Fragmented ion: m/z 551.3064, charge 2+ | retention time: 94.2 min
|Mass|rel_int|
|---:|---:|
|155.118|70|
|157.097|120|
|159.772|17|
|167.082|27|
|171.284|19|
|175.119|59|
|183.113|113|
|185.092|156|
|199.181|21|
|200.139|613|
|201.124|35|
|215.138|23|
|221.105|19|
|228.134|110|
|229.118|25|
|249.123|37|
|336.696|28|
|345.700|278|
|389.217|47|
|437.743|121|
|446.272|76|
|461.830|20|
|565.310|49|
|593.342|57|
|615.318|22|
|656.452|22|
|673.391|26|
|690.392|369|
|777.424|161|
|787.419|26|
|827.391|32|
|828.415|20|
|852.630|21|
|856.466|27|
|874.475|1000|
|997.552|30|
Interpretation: NLPSPFTAVR, very high, 99%
Calculated monoisotopic mass: 1100.5978 Da
Protein's organism: Aquifex aeolicus
Precursor neutral mass: 1100.598 Da
Stretches of unproven order: N1-L2, T7-V9
Annotated peaks: {"y1+": 175.119, "y4+": 446.272, "y5+": 593.342, "y6+": 690.392, "y6++": 345.700, "y7+": 777.424, "y7++": 389.217, "y8+": 874.475, "y8++": 437.743, "b2+": 228.134, "y6-H2O++": 336.696, "y8-H2O+": 856.466, "a2+": 200.139, "internal PS-CO": 157.097, "internal PS-H2O": 167.082, "internal PS": 185.092, "internal FT": 249.123}

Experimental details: Species of origin: Aquifex aeolicus. Sample conditions: strain: VF5; material: cells; medium: SME mineral medium with H2/CO2 and thiosulfate; time: late exponential phase; extract: soluble fraction. Cleaved with trypsin. Instrument = Q Exactive; fragmentation = HCD.